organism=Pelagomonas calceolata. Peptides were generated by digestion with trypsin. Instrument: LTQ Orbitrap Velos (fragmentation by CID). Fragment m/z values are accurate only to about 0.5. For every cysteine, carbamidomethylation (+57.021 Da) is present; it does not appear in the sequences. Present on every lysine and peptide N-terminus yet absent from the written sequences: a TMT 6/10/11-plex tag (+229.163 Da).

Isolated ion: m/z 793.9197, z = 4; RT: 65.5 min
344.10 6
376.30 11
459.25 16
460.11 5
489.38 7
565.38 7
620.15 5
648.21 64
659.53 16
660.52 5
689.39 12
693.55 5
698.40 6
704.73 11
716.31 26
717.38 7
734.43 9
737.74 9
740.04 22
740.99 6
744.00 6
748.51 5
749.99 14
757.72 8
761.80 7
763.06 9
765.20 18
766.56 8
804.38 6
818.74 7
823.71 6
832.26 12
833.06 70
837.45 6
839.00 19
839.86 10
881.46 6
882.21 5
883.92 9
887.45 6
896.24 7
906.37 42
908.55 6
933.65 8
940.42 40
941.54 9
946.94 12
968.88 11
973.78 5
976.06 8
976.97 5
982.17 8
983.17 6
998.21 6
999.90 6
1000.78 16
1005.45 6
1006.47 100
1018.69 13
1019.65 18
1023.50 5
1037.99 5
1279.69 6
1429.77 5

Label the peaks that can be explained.
344.10  b1
376.30  y1
459.25  b2
460.11  b2 iso1
489.38  y2
565.38  y8^2+
648.21  b7^2+
659.53  y4
660.52  y4 iso1
693.55  b4
704.73  b8^2+
734.43  b14^3+
740.04  b9^2+
804.38  b10^2+
839.00  b17^3+ or y12-H2O^2+
883.92  y13^2+
940.42  y14^2+
973.78  y7

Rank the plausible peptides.
NDYAKEDLAECFERNAEGLLK, near certain, 99%